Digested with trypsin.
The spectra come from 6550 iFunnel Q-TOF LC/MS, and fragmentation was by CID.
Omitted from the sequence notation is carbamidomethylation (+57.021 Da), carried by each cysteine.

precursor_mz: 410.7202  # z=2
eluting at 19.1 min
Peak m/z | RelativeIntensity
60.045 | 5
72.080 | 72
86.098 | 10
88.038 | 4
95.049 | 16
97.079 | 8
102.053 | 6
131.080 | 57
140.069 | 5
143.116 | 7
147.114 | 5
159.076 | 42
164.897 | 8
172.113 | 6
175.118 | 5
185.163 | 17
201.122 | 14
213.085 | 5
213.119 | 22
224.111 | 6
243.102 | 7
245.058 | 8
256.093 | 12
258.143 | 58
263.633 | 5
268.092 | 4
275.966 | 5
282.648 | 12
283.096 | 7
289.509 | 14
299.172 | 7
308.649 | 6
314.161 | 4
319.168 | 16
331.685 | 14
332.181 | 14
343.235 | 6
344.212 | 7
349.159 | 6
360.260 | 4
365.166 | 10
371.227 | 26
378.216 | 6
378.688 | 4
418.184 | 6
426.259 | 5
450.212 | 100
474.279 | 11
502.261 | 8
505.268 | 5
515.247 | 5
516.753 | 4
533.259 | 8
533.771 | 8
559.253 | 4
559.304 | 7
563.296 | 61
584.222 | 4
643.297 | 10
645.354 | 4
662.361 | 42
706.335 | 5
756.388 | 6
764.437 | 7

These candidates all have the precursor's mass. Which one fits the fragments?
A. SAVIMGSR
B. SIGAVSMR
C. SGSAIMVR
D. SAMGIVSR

A, peptide SAVIMGSR. b and y ions matched: 10 for A, 4 for B, 1 for C and 4 for D.

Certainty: 95%
Peak identities: y1 at 175.118, y3 at 319.168, y4 at 450.212, y5 at 563.296, y6 at 662.361, y6 2+ at 331.685, b2 at 159.076, b3 at 258.143, b4 at 371.227, b5 at 502.261, a1 at 60.045, a2 at 131.080, V immonium at 72.080, L/I immonium at 86.098